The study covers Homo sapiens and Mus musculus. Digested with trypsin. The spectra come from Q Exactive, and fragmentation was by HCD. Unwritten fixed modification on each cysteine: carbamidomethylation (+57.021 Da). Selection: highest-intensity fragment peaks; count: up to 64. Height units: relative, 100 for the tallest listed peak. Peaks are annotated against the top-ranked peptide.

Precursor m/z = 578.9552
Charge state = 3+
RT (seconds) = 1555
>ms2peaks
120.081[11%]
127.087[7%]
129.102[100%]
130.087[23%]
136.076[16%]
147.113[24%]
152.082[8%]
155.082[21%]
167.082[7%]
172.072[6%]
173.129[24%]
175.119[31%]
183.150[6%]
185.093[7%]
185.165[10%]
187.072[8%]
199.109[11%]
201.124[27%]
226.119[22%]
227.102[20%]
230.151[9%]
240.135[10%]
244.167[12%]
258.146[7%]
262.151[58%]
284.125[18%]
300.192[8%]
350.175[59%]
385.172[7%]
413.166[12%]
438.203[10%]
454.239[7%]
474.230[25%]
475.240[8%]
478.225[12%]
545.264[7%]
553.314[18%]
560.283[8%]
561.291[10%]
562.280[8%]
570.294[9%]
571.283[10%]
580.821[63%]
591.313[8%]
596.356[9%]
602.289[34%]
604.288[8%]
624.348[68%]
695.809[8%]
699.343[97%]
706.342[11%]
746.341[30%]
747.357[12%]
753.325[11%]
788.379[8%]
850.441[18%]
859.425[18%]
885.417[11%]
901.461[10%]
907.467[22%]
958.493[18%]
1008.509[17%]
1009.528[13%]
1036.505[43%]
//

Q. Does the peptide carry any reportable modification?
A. Negative.

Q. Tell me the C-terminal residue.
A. Arginine (R)

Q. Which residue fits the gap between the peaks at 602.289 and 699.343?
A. They sit 97.054 apart, and that matches proline (P) (residue mass 97.053).

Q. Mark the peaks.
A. 175.119 = y1, 226.119 = internal-PGA, 262.151 = y2, 284.125 = internal-PEG, 350.175 = y7++, 413.166 = internal-PEGE, 454.239 = b4, 474.230 = y4, 545.264 = y5, 553.314 = b5, 596.356 = a6, 602.289 = y6, 624.348 = b6, 699.343 = y7, 850.441 = b8, 907.467 = b9, 1008.509 = a10, 1036.505 = b10

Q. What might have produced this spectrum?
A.
* ARPEVAPEGEPGAPDSR (0.99)